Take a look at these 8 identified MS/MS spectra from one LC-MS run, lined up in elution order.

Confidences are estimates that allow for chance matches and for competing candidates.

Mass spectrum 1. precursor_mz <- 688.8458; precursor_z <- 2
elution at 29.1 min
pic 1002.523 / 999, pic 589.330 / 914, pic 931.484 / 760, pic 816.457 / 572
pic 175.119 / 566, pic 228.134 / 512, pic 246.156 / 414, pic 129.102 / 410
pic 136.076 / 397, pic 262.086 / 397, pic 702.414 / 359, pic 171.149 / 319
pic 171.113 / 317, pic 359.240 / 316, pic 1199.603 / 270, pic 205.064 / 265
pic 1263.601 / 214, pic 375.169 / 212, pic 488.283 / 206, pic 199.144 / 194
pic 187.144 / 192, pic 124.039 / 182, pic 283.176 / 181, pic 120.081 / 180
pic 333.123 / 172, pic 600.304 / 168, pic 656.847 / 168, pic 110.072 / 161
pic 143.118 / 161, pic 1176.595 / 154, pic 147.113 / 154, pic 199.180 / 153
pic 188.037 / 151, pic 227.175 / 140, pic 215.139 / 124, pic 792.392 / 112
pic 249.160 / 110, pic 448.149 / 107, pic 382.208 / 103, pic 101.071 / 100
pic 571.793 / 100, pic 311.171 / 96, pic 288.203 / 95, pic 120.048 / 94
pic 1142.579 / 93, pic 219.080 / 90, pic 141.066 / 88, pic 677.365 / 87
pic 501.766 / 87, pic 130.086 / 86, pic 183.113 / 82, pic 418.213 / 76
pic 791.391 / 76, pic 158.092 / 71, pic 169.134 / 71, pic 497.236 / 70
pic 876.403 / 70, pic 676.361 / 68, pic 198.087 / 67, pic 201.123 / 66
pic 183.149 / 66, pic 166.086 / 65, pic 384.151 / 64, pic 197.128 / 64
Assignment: IGGM[Oxidation]ADNITELAR
Estimated probability: 99%
Precursor mass error: +0.4 ppm
Stretches of unproven order: none
Fragment assignments: 1002.52 is y_9; 589.33 is y_5; 931.48 is y_8; 816.46 is y_7; 175.12 is y_1; 228.13 is b_3; 246.16 is y_2; 262.09 is internal GGM[Oxidation]; 702.41 is y_6; 171.11 is b_2; 359.24 is y_3; 1199.60 is y_12-CH4SO; 205.06 is internal GM[Oxidation]; 1263.60 is y_12; 375.17 is b_4; 488.28 is y_4; 187.14 is internal IT-CO; 333.12 is internal GGM[Oxidation]A; 656.85 is precursor-CH4SO^2+; 143.12 is a_2; 215.14 is internal IT; 448.15 is internal M[Oxidation]ADN; 382.21 is b_5-CH4SO; 311.17 is b_4-CH4SO; 1142.58 is y_11-CH4SO; 219.08 is internal M[Oxidation]A; 501.77 is y_9^2+; 158.09 is y_1-NH3; 497.24 is b_6-CH4SO; 197.13 is internal IT-H2O

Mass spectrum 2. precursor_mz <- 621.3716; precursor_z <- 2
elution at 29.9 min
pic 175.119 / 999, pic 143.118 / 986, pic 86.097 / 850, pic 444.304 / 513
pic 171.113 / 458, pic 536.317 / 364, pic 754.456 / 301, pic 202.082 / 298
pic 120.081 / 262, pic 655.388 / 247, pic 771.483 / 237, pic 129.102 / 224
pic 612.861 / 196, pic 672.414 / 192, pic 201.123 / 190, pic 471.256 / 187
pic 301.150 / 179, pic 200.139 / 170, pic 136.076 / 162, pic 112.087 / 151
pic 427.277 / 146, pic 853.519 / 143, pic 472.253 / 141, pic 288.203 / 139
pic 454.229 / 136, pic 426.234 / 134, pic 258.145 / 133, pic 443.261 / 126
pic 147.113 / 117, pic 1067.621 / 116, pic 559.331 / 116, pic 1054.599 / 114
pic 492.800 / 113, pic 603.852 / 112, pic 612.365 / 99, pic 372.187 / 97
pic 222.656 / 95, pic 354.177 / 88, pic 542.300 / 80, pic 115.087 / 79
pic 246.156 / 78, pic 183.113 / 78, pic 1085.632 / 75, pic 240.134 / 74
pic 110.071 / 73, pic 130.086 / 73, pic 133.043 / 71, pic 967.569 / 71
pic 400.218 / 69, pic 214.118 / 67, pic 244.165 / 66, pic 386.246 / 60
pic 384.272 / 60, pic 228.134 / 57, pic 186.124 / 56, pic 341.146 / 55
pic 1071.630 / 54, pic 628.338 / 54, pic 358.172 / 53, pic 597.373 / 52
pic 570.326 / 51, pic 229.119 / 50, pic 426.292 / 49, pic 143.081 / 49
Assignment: GISNVVLDIRR
Estimated probability: 99%
Precursor mass error: +2.8 ppm
Stretches of unproven order: G1-I2, I9-R10
Fragment assignments: 175.12 is y_1; 143.12 is a_2; 86.10 is imm. L/I; 444.30 is y_3; 171.11 is b_2; 536.32 is y_9^2+; 754.46 is y_6-NH3; 202.08 is internal SN; 655.39 is y_5-NH3; 771.48 is y_6; 612.86 is precursor-NH3^2+; 672.41 is y_5; 201.12 is internal IS; 471.26 is b_5; 301.15 is internal SNV; 112.09 is imm. R-NH3; 427.28 is y_3-NH3; 853.52 is y_7-NH3; 454.23 is b_5-NH3; 258.15 is b_3; 443.26 is a_5; 1067.62 is b_10; 559.33 is y_4; 1054.60 is y_9-NH3; 492.80 is y_8^2+; 612.37 is precursor-H2O^2+; 372.19 is b_4; 354.18 is b_4-H2O; 542.30 is y_4-NH3; 183.11 is internal IS-H2O; 240.13 is b_3-H2O; 967.57 is y_8-NH3; 400.22 is internal SNVV; 214.12 is internal NV; 386.25 is y_6^2+; 186.12 is internal NV-CO; 1071.63 is y_9; 570.33 is b_6; 229.12 is internal LD; 426.29 is y_3-H2O

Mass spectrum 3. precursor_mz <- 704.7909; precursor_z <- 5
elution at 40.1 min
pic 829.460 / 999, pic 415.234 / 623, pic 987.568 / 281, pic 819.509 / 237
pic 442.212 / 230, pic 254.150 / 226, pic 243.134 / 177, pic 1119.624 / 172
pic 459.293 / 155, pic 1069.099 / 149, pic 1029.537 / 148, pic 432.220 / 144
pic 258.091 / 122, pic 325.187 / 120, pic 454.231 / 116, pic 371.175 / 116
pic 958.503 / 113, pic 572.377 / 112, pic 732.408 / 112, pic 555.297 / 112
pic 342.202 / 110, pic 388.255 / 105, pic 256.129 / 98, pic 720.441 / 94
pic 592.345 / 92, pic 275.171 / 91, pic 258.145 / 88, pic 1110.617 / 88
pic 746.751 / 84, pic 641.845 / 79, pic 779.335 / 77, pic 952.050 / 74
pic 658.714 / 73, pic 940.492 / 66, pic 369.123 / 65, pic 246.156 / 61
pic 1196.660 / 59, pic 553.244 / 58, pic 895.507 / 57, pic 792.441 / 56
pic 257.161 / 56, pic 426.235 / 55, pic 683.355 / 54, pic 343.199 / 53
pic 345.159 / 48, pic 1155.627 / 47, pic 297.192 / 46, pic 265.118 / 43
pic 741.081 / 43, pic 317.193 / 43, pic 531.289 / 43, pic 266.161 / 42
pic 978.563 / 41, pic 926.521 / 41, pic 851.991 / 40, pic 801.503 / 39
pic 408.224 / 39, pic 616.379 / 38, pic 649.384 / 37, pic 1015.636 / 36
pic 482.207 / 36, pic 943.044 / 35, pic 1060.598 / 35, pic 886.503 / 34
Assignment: IEVIHKVPVSTKEELSLAYTPGVAEPC[Carbamidomethyl]LAIQK
Estimated probability: 99%
Precursor mass error: +3.5 ppm
Stretches of unproven order: I1-E2, I4-H5, P8-V9, S10-L15, P21-G22, Q31-K32
Fragment assignments: 829.46 is y_7; 415.23 is y_7^2+; 987.57 is b_18^2+; 819.51 is b_7; 442.21 is internal PC[Carbamidomethyl]LA; 254.15 is internal PGV; 243.13 is b_2; 1119.62 is b_20^2+; 459.29 is y_4; 1069.10 is b_19^2+; 1029.54 is y_9; 258.09 is internal PC[Carbamidomethyl]; 325.19 is internal PGVA; 454.23 is internal PGVAE; 371.18 is internal PC[Carbamidomethyl]L; 958.50 is y_8; 572.38 is y_5; 732.41 is y_6; 555.30 is internal PC[Carbamidomethyl]LAI; 342.20 is b_3; 388.26 is y_3; 256.13 is internal TPG; 720.44 is b_6; 592.35 is b_5; 275.17 is y_2; 258.15 is y_2-NH3; 746.75 is b_20^3+; 641.85 is y_12^2+; 952.05 is b_17^2+; 658.71 is b_18^3+; 940.49 is y_8-H2O; 1196.66 is b_22^2+; 895.51 is b_16^2+; 257.16 is y_2-H2O; 683.36 is internal PC[Carbamidomethyl]LAIQ; 345.16 is internal C[Carbamidomethyl]LA; 265.12 is internal YT; 266.16 is internal HK; 978.56 is b_18-H2O^2+; 851.99 is b_15^2+; 801.50 is b_7-H2O; 1015.64 is b_9; 943.04 is b_17-H2O^2+; 886.50 is b_16-H2O^2+

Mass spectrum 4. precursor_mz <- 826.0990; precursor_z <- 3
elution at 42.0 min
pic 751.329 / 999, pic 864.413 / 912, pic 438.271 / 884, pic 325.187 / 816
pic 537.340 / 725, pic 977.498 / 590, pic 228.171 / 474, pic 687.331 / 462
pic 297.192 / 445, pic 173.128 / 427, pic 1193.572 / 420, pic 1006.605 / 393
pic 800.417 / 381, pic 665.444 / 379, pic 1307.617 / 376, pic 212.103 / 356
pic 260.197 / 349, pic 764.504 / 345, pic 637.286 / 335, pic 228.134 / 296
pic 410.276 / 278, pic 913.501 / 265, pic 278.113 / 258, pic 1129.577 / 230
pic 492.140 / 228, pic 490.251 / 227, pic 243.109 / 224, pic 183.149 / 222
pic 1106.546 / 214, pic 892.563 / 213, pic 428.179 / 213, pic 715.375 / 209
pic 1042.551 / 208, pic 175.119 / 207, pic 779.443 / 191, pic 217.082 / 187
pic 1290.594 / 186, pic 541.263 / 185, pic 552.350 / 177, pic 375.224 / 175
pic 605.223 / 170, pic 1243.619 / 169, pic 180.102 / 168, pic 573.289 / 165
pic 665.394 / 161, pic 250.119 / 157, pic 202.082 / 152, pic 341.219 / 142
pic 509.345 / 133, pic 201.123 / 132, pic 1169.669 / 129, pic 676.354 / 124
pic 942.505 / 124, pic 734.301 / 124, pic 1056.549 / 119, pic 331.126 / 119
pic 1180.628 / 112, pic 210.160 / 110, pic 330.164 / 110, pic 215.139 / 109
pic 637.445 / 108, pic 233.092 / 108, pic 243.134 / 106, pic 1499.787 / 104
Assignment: KVPGGLLVQNYNSELLNM[Oxidation]DDLK
Estimated probability: 99%
Precursor mass error: +2.9 ppm
Stretches of unproven order: K1-V2, P3-L6, L7-V8, L21-K22
Fragment assignments: 751.33 is y_6; 864.41 is y_7; 438.27 is b_9-NH3^2+; 325.19 is internal PGGL; 537.34 is internal PGGLLV; 977.50 is y_8; 228.17 is b_2; 687.33 is y_6-CH4SO; 1193.57 is y_10; 1006.61 is b_10; 800.42 is y_7-CH4SO; 1307.62 is y_11; 212.10 is internal PGG; 260.20 is y_2; 764.50 is b_8; 637.29 is y_5; 228.13 is internal VQ; 913.50 is y_8-CH4SO; 278.11 is internal NY; 1129.58 is y_10-CH4SO; 492.14 is internal NM[Oxidation]DD; 490.25 is y_4; 243.11 is internal QN; 1106.55 is y_9; 892.56 is b_9; 217.08 is internal SE; 1290.59 is y_11-NH3; 552.35 is b_6; 375.22 is y_3; 1243.62 is y_11-CH4SO; 573.29 is y_5-CH4SO; 250.12 is internal NY-CO; 202.08 is internal NS; 341.22 is internal LVQ; 1169.67 is b_11; 734.30 is y_6-NH3; 331.13 is internal NSE; 210.16 is b_2-H2O; 330.16 is internal SEL; 215.14 is internal EL-CO; 243.13 is internal EL; 1499.79 is b_14

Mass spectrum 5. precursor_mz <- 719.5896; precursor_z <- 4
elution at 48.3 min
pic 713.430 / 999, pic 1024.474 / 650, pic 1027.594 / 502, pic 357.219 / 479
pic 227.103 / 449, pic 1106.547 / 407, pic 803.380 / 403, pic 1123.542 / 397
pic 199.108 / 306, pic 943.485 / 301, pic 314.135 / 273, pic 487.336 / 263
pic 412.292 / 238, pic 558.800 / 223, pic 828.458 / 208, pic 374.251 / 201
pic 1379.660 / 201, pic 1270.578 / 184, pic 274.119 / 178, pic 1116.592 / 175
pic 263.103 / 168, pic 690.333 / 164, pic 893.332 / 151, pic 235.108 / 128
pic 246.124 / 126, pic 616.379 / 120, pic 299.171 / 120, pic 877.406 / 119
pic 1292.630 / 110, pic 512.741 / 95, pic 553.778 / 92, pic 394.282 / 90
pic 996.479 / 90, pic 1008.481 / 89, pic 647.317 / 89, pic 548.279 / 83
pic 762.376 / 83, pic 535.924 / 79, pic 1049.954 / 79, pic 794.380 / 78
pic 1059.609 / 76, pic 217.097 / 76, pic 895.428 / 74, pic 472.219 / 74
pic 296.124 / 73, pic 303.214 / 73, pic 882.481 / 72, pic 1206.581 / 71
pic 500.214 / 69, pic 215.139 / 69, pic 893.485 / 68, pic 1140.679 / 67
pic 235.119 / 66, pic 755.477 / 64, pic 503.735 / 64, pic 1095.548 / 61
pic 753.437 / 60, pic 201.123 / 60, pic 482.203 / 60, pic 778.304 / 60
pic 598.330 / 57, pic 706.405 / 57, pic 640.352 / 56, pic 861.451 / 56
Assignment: FDLDRFTEVM[Oxidation]PESWYDDPEIAKR
Estimated probability: 99%
Precursor mass error: +4.3 ppm
Stretches of unproven order: F1-D2, L3-R5, P11-E12, K22-R23
Fragment assignments: 713.43 is y_6; 1024.47 is b_8; 357.22 is y_6^2+; 227.10 is internal PE; 1106.55 is y_9; 803.38 is y_13^2+; 1123.54 is b_9; 199.11 is internal PE-CO; 943.49 is y_8; 314.14 is internal PES; 487.34 is y_4; 828.46 is y_7; 374.25 is y_3; 1379.66 is y_11; 1270.58 is b_10; 274.12 is internal SW; 263.10 is b_2; 690.33 is y_11^2+; 235.11 is a_2; 246.12 is internal SW-CO; 616.38 is y_5; 1292.63 is y_10; 512.74 is b_8^2+; 553.78 is y_9^2+; 996.48 is a_8; 647.32 is b_5; 535.92 is y_13^3+; 794.38 is b_6; 895.43 is b_7; 296.12 is internal PES-H2O; 303.21 is y_2; 1206.58 is b_10-CH4SO; 500.21 is internal PESW; 503.74 is b_8-H2O^2+; 1095.55 is a_9; 778.30 is internal PESWYD
Likely co-fragmented peptide: GIQASSGSAC[Carbamidomethyl]TSGSLDPSHVLLAIGLPHEIAHGSLR [z=5] - 299.17 is b_3; 640.35 is y_6; 753.44 is y_7; 882.48 is y_8; 1116.59 is y_10

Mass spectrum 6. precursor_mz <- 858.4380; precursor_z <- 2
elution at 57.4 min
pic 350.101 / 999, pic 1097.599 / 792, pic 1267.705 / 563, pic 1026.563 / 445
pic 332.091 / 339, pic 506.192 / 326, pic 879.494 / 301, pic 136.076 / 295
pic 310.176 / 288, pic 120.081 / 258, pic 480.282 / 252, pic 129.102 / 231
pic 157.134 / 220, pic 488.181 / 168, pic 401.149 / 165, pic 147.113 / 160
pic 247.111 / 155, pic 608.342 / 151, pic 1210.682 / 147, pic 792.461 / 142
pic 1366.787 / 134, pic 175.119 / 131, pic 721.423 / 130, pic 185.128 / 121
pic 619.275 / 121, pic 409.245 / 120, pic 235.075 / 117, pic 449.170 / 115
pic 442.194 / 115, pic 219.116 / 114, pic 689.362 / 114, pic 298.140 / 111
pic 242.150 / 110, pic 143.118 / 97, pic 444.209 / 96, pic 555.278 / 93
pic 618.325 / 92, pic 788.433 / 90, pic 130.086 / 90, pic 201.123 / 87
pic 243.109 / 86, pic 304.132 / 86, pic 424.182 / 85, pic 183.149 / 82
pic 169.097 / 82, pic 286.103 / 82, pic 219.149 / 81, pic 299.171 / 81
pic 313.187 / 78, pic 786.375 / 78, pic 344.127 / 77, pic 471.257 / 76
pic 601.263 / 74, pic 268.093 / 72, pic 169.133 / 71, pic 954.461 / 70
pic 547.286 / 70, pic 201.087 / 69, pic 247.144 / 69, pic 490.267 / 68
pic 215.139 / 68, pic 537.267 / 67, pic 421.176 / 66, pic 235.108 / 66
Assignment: DSM[Oxidation]VGIAFSALQAVYK
Estimated probability: 99%
Precursor mass error: +0.8 ppm
Stretches of unproven order: D1-M3
Fragment assignments: 350.10 is b_3; 1097.60 is y_10; 1267.71 is y_12; 1026.56 is y_9; 332.09 is b_3-H2O; 506.19 is b_5; 879.49 is y_8; 136.08 is imm. Y; 310.18 is y_2; 120.08 is imm. F; 480.28 is y_4; 129.10 is y_1-H2O; 157.13 is internal IA-CO; 488.18 is b_5-H2O; 147.11 is y_1; 247.11 is internal M[Oxidation]V; 608.34 is y_5; 1210.68 is y_11; 792.46 is y_7; 721.42 is y_6; 185.13 is internal IA; 619.28 is b_6; 409.25 is y_3; 235.08 is internal SM[Oxidation]; 449.17 is b_4; 442.19 is b_5-CH4SO; 219.12 is internal M[Oxidation]V-CO; 242.15 is internal LQ; 555.28 is b_6-CH4SO; 130.09 is y_1-NH3; 304.13 is internal M[Oxidation]VG; 286.10 is b_3-CH4SO; 299.17 is internal QAV; 313.19 is internal ALQ; 601.26 is b_6-H2O; 421.18 is a_4; 235.11 is internal FS

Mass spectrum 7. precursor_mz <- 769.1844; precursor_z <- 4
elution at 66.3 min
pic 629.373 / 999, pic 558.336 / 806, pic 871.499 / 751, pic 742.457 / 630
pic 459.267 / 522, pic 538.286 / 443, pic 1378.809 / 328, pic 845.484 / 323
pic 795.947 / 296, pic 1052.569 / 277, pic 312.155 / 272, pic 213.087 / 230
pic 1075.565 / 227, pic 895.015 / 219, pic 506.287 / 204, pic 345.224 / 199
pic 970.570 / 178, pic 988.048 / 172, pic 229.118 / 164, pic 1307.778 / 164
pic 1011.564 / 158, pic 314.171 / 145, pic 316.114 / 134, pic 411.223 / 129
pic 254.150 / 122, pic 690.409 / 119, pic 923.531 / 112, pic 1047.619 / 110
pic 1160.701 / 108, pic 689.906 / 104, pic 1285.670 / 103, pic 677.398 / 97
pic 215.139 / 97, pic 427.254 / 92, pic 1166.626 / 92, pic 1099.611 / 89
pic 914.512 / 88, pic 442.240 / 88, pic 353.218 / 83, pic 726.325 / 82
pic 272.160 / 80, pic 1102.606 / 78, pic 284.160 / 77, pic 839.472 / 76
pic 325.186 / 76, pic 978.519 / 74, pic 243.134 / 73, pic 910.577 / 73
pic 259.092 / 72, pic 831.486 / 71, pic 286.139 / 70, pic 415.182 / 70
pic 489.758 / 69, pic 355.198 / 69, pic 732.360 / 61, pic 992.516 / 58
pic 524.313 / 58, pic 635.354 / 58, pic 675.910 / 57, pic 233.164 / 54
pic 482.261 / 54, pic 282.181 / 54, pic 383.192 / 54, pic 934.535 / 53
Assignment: LAELLHKEILFAPDVVGEEVELAVNGLR
Estimated probability: 99%
Precursor mass error: +7.3 ppm
Stretches of unproven order: L1-E3, L5-H6, K7-E8, P13-D14, G26-R28
Fragment assignments: 629.37 is y_6; 558.34 is y_5; 871.50 is y_8; 742.46 is y_7; 459.27 is y_4; 1378.81 is b_12; 845.48 is b_15^2+; 795.95 is b_14^2+; 1052.57 is b_19^2+; 312.16 is internal PDV; 213.09 is internal PD; 895.02 is b_16^2+; 345.22 is y_3; 970.57 is y_9; 988.05 is b_18^2+; 229.12 is internal EV; 1307.78 is b_11; 314.17 is b_3; 316.11 is internal GEE; 411.22 is internal PDVV; 690.41 is b_12^2+ isotope; 923.53 is b_17^2+; 1047.62 is b_9; 1160.70 is b_10; 689.91 is b_12^2+; 1285.67 is y_12; 677.40 is b_6; 215.14 is internal EL-CO; 427.25 is b_4; 1166.63 is b_21^2+; 1099.61 is y_10; 442.24 is y_4-NH3; 243.13 is internal EL; 259.09 is internal EE; 286.14 is internal VGE; 415.18 is internal VGEE; 524.31 is b_9^2+; 383.19 is internal APDV; 934.54 is b_8

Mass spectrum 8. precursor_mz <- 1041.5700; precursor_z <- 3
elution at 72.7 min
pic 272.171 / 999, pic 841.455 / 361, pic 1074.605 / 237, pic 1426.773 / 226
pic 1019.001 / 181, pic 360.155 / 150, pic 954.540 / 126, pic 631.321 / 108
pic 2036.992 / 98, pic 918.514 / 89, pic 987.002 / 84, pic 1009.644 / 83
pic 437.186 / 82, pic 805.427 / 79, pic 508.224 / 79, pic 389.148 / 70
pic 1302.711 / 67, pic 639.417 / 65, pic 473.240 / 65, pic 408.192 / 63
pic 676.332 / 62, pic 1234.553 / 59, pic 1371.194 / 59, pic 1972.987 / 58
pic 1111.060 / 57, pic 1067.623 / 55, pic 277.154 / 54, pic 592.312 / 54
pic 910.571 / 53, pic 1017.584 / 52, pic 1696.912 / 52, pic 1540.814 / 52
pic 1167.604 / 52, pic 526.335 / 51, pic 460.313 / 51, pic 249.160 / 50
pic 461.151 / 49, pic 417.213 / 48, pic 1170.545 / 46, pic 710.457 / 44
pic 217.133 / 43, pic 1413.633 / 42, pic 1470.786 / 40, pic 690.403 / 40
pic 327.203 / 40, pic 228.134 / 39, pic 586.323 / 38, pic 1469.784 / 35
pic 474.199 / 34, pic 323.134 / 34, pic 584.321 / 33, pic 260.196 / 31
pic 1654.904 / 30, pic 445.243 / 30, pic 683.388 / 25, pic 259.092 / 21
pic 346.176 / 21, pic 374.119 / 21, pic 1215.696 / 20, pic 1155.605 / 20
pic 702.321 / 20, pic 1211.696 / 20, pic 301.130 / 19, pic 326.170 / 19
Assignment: IAAAKAIASLVSDEELNPDFILPLPFDPR
Estimated probability: 99%
Precursor mass error: +5.8 ppm
Stretches of unproven order: I1-A4, K5-A6, S9-L10, S12-D13, P18-F20, P23-L24, P25-D27, P28-R29
Fragment assignments: 272.17 is y_2; 841.46 is y_7; 1426.77 is y_12; 360.16 is internal PDF; 954.54 is y_8; 631.32 is y_5; 1009.64 is b_11; 639.42 is b_7; 473.24 is internal PDFI; 1067.62 is y_9; 910.57 is b_10; 1696.91 is b_17; 1540.81 is y_13; 526.34 is b_6; 461.15 is internal SDEE; 710.46 is b_8; 1470.79 is b_15 isotope; 327.20 is b_4; 228.13 is internal LN; 586.32 is internal PDFIL; 1469.78 is b_15; 474.20 is internal NPDF; 259.09 is internal EE; 374.12 is internal DEE; 1211.70 is b_13

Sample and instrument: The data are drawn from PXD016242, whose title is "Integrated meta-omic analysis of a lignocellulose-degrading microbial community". Sample conditions: organism: SEM1b microbial consortium (Ruminiclostridium thermocellum, Coprothermobacter proteolyticus, Methanothermobacter thermautotrophicus and others); material: cells from culture; medium: spruce cellulose medium; time: 23 h. Digestion enzyme: trypsin. Fragment spectra were generated by HCD and measured on Q Exactive.